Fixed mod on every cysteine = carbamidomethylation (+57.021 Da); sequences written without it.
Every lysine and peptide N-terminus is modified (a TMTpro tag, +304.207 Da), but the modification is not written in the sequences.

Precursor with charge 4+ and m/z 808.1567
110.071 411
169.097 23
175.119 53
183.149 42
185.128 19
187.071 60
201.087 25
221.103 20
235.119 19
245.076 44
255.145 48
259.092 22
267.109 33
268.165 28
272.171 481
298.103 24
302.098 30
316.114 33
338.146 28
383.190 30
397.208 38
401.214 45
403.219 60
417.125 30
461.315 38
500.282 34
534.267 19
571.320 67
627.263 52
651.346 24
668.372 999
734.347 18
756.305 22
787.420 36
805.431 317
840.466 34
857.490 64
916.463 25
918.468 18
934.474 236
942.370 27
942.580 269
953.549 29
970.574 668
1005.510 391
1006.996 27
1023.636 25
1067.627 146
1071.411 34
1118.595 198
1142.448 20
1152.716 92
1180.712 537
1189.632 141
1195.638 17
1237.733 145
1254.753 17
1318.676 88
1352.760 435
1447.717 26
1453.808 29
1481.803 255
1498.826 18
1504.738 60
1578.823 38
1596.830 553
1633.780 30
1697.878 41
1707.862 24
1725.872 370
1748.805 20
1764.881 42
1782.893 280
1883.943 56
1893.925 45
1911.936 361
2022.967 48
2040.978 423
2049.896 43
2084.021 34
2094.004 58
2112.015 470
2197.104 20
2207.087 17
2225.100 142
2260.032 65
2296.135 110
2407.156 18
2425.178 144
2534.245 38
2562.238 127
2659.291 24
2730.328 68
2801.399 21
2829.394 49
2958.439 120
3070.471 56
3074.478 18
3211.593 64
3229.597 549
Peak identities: 175.119 -> y1, 272.171 -> y2, 401.214 -> y3, 500.282 -> y4, 571.320 -> y5, 668.372 -> y6, 805.431 -> y7, 403.219 -> y7 2+, 934.474 -> y8, 1005.510 -> y9, 1118.595 -> y10, 1189.632 -> y11, 1318.676 -> y12, 1447.717 -> y13, 1504.738 -> y14, 1633.780 -> y15, 1748.805 -> y16, 2049.896 -> y19, 2260.032 -> y21, 461.315 -> b1, 857.490 -> b7, 970.574 -> b8, 1067.627 -> b9, 1180.712 -> b10, 1237.733 -> b11, 1352.760 -> b12, 1481.803 -> b13, 1596.830 -> b14, 1725.872 -> b15, 1782.893 -> b16, 1911.936 -> b17, 2040.978 -> b18, 2112.015 -> b19, 2225.100 -> b20, 2296.135 -> b21, 2425.178 -> b22, 2562.238 -> b23, 2659.291 -> b24, 2730.328 -> b25, 2829.394 -> b26, 2958.439 -> b27, 255.145 -> y2-NH3, 651.346 -> y6-NH3, 787.420 -> y7-H2O, 916.463 -> y8-H2O, 840.466 -> b7-NH3, 953.549 -> b8-NH3, 1578.823 -> b14-H2O, 1707.862 -> b15-H2O, 1764.881 -> b16-H2O, 1893.925 -> b17-H2O, 2022.967 -> b18-H2O, 2094.004 -> b19-H2O, 2207.087 -> b20-H2O, 2407.156 -> b22-H2O, 942.580 -> a8, 1152.716 -> a10, 1453.808 -> a13, 1697.878 -> a15, 1883.943 -> a17, 2084.021 -> a19, 2197.104 -> a20, 2534.245 -> a23, 2801.399 -> a26, 3229.597 -> precursor, 169.097 -> PA internal, 185.128 -> AL internal, 187.071 -> EG internal, 201.087 -> EA internal, 235.119 -> HP internal, 245.076 -> DE internal, 259.092 -> EE internal, 267.109 -> EH internal, 268.165 -> GLP internal, 298.103 -> EGE-H2O internal, 302.098 -> GDE internal, 316.114 -> EGE internal, 338.146 -> AEH internal, 383.190 -> PIGD internal, 397.208 -> PAVE internal, 417.125 -> GDED internal, 627.263 -> PIGDED internal, 110.071 -> Imm-H
Peptide call: RPGGAGGLPIGDEDEGEEALAEHPAVEPR (0.99)
Modifications: only the fixed ones | Formula: C131[13C]7H218N38[15N]2O49 | Bond coverage: 23 of 28 | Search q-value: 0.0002 | Observed mass: 3228.598 Da

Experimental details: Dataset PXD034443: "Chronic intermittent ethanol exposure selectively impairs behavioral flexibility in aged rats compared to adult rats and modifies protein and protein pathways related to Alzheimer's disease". Species: Rattus norvegicus. The sample: material: hippocampus; time: aged (70 weeks old at start); tmt mix: ethanol gavage and water gavage rats; fraction: 7. Proteins were cut into peptides with trypsin. The instrument was Q Exactive HF.